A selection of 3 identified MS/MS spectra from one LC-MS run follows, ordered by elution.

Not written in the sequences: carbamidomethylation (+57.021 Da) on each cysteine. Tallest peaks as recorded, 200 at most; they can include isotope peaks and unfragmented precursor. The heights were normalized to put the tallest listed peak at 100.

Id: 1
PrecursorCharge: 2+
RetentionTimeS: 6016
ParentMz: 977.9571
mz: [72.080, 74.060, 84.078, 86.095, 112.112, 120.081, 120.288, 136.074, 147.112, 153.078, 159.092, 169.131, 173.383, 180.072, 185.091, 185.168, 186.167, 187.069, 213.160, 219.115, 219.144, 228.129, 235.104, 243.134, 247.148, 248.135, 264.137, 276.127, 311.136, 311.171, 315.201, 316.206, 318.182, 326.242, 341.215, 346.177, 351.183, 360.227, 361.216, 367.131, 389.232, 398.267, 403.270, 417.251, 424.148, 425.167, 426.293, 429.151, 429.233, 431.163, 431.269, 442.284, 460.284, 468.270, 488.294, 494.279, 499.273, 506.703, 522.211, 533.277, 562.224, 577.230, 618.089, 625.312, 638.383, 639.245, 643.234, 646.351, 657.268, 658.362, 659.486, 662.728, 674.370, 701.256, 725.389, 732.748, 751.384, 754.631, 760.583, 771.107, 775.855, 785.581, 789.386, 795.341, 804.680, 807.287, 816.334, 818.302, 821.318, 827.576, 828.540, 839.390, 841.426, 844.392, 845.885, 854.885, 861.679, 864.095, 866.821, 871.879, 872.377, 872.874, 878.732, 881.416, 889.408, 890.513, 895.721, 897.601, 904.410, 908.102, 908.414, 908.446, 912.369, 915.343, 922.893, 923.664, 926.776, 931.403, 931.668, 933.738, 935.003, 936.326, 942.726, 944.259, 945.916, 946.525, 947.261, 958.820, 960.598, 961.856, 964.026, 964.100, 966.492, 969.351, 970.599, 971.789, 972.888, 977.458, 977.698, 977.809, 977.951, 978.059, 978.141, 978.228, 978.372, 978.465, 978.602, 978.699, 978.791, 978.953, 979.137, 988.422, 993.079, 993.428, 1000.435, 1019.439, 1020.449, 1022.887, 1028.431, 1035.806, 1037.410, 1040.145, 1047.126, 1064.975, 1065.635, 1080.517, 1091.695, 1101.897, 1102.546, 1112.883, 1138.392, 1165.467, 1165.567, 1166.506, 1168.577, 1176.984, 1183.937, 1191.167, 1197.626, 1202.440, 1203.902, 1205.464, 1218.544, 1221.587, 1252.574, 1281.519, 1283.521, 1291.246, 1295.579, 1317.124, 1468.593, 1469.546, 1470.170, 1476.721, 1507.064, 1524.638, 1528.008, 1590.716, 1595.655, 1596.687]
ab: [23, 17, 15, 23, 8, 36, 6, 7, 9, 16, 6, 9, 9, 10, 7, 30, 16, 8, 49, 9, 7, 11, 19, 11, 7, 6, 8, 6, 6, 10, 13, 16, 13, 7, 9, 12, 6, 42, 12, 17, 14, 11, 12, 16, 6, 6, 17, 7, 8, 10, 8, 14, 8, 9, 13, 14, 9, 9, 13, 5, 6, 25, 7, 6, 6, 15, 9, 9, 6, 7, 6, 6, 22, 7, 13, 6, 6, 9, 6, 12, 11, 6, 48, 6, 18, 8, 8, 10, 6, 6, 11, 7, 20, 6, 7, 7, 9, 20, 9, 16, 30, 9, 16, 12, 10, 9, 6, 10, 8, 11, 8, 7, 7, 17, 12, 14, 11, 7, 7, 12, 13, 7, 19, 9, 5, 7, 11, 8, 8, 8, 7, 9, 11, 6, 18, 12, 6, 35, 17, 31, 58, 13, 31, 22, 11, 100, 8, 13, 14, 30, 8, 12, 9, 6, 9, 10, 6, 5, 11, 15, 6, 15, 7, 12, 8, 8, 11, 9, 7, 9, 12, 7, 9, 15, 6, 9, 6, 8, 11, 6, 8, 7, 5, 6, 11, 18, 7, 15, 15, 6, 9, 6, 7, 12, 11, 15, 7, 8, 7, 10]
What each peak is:
y1 +K	147.112
y8	904.410
y9 +D	1019.439
y11 +DF	1281.519
y13 +GW	1524.638
y14 +A	1595.655
y15^2+ +F	871.879
b2 +LV	213.160
b3 +F	360.227
b4 +A	431.269
b5 +G	488.294
b6 +W	674.370
b7 +D	789.386
b10 +FDD	1166.506
a2	185.168
a4	403.270
precursor^2+	977.951
internal VFA	318.182
immonium V	72.080
immonium L/I	86.095
immonium F	120.081
immonium W	159.092
y15^2+ iso1	872.377
y15^2+ iso2	872.874
y9 iso1	1020.449
Leading candidate: LVFAGWDFDDPAVDEMK [confident, 99%]
Modified residues: none
Formula: C90H127N19O28S
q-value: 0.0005
Protein's organism: Haloferax mediterranei
Precursor neutral mass: 1953.900 Da

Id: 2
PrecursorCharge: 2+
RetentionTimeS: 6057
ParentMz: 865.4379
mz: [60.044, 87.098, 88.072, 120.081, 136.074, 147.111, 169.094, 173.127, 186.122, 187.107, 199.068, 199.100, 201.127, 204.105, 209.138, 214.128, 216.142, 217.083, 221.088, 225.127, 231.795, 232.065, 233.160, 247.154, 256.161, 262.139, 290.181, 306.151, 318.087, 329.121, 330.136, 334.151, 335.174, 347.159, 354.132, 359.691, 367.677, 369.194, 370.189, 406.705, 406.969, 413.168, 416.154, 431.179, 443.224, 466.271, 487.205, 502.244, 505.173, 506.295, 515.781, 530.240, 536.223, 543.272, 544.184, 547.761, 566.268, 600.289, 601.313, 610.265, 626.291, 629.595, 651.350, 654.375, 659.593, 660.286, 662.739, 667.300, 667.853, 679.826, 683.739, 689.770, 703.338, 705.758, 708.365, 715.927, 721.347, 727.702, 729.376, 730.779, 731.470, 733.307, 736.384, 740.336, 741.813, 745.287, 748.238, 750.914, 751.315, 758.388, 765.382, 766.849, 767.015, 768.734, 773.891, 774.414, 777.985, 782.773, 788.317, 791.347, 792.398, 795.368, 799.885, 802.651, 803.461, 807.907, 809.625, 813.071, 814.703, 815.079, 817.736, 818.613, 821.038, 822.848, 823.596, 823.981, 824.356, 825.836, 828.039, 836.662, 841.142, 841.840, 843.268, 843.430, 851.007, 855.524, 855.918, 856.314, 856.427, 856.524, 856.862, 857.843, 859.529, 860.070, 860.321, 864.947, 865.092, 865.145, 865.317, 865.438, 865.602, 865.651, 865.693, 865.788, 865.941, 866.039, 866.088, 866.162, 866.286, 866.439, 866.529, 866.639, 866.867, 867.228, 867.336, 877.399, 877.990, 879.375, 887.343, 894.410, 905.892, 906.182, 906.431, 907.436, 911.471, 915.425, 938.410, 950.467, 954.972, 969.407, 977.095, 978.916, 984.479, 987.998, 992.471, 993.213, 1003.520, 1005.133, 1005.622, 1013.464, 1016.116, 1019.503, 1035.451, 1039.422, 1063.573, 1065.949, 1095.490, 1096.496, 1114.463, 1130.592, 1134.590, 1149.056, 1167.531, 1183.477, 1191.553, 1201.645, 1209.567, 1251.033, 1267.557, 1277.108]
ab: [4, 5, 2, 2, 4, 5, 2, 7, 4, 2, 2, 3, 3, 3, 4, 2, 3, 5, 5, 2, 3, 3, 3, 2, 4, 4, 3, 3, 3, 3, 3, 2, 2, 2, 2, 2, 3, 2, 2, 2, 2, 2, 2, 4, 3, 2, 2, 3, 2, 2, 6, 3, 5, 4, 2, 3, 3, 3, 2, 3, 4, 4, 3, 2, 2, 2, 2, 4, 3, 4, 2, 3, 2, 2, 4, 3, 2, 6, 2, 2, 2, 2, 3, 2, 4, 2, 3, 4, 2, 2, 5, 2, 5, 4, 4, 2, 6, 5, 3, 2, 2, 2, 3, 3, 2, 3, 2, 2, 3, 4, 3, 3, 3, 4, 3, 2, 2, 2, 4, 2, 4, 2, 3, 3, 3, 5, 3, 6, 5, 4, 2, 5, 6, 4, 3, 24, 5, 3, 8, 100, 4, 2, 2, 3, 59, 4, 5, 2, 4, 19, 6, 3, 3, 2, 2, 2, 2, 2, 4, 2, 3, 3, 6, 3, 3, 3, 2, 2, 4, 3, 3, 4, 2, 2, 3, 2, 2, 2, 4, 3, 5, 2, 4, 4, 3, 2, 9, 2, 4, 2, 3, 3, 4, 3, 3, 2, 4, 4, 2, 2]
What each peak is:
y1 +K	147.111
y2 +D	262.139
y9	1063.573
y13^2+	765.382
b2 +SI	201.127
b4 +DD	431.179
b5 +V	530.240
b6 +H	667.300
b10	1095.490
b4-H2O	413.168
a1	60.044
a2	173.127
precursor-H2O^2+	856.427
precursor^2+	865.438
immonium F	120.081
b10 iso1	1096.496
Leading candidate: SIDDVHDALEIIFDK [probable, 90%]
Modified residues: none
Formula: C77H120N18O27
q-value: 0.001
Protein's organism: Haloferax mediterranei
Precursor neutral mass: 1728.861 Da

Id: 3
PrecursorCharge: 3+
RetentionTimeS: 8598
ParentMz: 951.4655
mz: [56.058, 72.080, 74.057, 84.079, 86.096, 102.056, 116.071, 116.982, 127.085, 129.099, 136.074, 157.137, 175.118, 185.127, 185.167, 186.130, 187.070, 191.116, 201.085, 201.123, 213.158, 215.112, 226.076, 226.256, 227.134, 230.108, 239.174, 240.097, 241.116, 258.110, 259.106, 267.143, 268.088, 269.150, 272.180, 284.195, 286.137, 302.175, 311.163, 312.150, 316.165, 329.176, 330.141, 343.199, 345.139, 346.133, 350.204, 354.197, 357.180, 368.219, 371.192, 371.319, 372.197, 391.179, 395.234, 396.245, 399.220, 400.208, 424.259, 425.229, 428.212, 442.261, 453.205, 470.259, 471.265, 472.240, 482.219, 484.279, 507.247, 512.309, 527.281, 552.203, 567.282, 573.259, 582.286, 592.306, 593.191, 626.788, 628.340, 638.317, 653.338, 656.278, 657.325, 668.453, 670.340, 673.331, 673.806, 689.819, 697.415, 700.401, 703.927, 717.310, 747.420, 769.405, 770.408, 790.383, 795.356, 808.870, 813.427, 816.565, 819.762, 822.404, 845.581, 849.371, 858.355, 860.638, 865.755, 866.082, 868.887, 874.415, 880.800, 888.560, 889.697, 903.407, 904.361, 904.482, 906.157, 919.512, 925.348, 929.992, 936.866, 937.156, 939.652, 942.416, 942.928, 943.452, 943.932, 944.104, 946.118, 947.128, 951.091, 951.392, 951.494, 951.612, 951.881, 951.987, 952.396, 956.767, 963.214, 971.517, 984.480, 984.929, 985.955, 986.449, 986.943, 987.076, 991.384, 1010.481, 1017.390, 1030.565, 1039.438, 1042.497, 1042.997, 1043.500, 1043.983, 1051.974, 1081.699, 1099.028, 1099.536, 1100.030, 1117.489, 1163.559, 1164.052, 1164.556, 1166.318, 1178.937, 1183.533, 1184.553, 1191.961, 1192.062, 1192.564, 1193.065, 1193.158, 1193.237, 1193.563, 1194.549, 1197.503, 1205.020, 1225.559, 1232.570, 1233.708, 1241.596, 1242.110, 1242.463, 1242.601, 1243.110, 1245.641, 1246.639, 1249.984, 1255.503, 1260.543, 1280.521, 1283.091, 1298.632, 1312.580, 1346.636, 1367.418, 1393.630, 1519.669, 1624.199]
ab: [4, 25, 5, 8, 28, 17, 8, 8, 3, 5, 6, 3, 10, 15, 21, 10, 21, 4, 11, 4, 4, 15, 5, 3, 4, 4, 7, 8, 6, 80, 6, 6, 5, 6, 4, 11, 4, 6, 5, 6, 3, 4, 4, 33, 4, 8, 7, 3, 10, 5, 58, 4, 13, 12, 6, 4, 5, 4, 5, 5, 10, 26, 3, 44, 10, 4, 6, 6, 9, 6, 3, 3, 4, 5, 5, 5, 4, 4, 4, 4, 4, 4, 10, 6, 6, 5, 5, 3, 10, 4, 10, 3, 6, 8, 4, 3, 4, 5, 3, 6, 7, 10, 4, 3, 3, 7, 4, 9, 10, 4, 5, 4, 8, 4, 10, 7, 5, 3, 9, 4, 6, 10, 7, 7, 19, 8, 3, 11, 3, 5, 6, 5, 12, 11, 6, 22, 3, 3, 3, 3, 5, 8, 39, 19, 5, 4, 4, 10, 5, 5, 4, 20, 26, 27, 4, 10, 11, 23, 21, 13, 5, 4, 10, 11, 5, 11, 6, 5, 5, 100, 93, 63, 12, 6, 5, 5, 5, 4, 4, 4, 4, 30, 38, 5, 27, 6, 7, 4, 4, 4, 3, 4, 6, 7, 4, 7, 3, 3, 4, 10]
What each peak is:
y1 +R	175.118
y6^2+	395.234
y7 +D	904.482
y10^2+ +YYD	673.331
y12^2+ +ED	795.356
y13^2+ +F	868.887
y14^2+ +F	942.416
y15^2+ +S	985.955
y16^2+ +I	1042.497
y17^2+ +L	1099.028
y18^2+ +E	1163.559
y19^2+ +G	1192.062
y20^2+ +V	1241.596
y21^3+ +L	865.755
b2 +GE	187.070
b3 +A	258.110
b4 +L	371.192
b5 +V	470.259
b6 +G	527.281
b8 +EL	769.405
y19-NH3^2+	1183.533
y20-H2O^2+	1232.570
b3-H2O	240.097
b7-H2O	638.317
b12-H2O	1245.641
a3	230.108
a4	343.199
a5	442.261
internal AL	185.127
internal EA	201.085
internal IS	201.123
internal LV	213.158
internal ALV	284.195
internal VGE	286.137
internal LVGE	399.220
immonium V	72.080
immonium L/I	86.096
immonium E	102.056
immonium Y	136.074
b4 iso1	372.197
b5 iso1	471.265
b8 iso1	770.408
y15^2+ iso1	986.449
y15^2+ iso2	986.943
y16^2+ iso1	1042.997
y16^2+ iso2	1043.500
y17^2+ iso1	1099.536
y17^2+ iso2	1100.030
y18^2+ iso1	1164.052
y18^2+ iso2	1164.556
y19^2+ iso1	1192.564
y19^2+ iso2	1193.065
y19^2+ iso3	1193.563
b12-H2O iso1	1246.639
Leading candidate: GEALVGELISFFEDYYDDFTIRPR [confident, 99%]
Modified residues: none
Formula: C132H190N30O41
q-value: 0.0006
Protein's organism: Haloferax mediterranei
Precursor neutral mass: 2851.375 Da

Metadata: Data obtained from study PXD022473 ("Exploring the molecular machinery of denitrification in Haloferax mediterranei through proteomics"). The sample originates from Haloferax mediterranei ATCC 33500. Sample conditions: strain: R-4 (ATCC 33500); material: membrane fraction (detergent micelles); genotype: wild type; treatment: anaerobic with 50 mM nitrate (denitrifying); time: 6 days anaerobic incubation; medium: 20% salt water with 0.5% yeast extract; extract: Triton X-100 solubilised membrane proteins; method: reversed-phase peptide LC, positive ESI QTOF, Auto MS/MS. Digestion of the proteins employed trypsin. Fragmented by CID.